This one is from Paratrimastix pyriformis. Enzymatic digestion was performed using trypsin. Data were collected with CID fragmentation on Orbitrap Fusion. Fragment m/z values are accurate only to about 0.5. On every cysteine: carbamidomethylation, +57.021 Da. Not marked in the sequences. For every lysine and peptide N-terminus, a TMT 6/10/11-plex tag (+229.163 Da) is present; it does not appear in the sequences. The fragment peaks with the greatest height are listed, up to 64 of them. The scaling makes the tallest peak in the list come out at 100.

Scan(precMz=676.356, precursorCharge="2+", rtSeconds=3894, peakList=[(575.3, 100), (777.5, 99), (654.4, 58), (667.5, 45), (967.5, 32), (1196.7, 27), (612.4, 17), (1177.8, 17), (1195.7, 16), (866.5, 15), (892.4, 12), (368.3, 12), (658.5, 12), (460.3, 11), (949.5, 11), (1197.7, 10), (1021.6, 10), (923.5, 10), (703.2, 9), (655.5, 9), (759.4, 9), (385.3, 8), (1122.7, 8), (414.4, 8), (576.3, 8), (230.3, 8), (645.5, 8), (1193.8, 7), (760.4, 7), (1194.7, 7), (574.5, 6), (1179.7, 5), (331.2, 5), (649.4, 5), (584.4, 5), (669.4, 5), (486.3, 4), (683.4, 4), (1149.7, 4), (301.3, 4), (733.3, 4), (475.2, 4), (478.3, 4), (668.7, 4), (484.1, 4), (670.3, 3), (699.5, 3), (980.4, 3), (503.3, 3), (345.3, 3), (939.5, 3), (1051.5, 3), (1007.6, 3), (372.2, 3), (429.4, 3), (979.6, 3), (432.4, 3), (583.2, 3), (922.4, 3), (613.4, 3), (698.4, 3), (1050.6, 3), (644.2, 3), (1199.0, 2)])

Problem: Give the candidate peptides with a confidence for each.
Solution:
#1 TEDQYTPLR (0.99)

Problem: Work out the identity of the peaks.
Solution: b1 = 331.2; y3-NH3 = 368.3; y3 = 385.3; a2 = 432.4; b2 = 460.3; y4 = 486.3; b3 = 575.3; b3 iso1 = 576.3; y5 = 649.4; parent-H2O^2+ = 667.5; b4 = 703.2; y6-H2O = 759.4; y6 = 777.5; b5 = 866.5; y7 = 892.4; a6 = 939.5; b6-H2O = 949.5; b6 = 967.5; y8 = 1021.6; a8 = 1149.7; b8 = 1177.8

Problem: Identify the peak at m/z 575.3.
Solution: m/z 575.3: b3, the first 3 residues (TED), charge 1+.

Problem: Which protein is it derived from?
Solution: E3 ubiquitin-protein ligase (PAPYR_2311, A0ABQ8UQ38), residues 2040 to 2048.

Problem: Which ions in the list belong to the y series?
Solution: y3, y4, y5, y6, y7 and y8.